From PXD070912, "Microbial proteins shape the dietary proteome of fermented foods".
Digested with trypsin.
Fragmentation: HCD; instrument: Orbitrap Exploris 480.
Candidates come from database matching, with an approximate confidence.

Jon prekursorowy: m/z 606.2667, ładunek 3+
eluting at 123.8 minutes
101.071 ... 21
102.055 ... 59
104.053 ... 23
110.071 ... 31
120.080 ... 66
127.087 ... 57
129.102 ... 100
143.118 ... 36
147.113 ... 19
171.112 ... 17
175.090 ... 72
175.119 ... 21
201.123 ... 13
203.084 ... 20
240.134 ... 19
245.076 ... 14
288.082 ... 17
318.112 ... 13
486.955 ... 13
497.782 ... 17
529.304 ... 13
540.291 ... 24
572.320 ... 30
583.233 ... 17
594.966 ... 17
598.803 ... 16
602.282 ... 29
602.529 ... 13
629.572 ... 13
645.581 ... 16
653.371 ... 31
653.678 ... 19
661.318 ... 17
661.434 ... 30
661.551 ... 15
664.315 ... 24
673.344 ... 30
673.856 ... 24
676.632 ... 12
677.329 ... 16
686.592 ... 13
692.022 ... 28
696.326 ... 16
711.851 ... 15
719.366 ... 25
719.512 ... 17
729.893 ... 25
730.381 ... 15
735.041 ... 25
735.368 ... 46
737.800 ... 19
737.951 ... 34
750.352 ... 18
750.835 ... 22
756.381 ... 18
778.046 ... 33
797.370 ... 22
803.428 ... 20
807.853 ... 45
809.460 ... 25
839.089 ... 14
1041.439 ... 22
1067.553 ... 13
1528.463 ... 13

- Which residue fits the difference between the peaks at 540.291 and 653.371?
  The distance between the peaks is 113.080, which fits the residue mass of leucine or isoleucine (L/I), 113.084.

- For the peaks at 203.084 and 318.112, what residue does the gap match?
  Measured gap 115.028 versus residue mass 115.027: a match to aspartate (D).

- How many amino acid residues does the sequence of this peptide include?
  Length: 16 residues.

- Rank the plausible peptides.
  AMDGDMEEEGVLHVER
Probability correct: 0.99

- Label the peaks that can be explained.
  {"175.119": "y1", "540.291": "y4", "653.371": "y5", "809.460": "y7", "1067.553": "y9", "598.803": "y10++", "664.315": "y11++", "750.352": "y13++", "807.853": "y14++", "203.084": "b2", "318.112": "b3", "175.090": "a2", "288.082": "int. DGD", "102.055": "Imm-E", "104.053": "Imm-M", "110.071": "Imm-H"}

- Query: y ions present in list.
  y1, y4, y5, y7, y9, y10, y11, y13 and y14.

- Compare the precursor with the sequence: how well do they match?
  Calculated m/z 606.2662 implies an error of +0.8 ppm.

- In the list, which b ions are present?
  b2 and b3.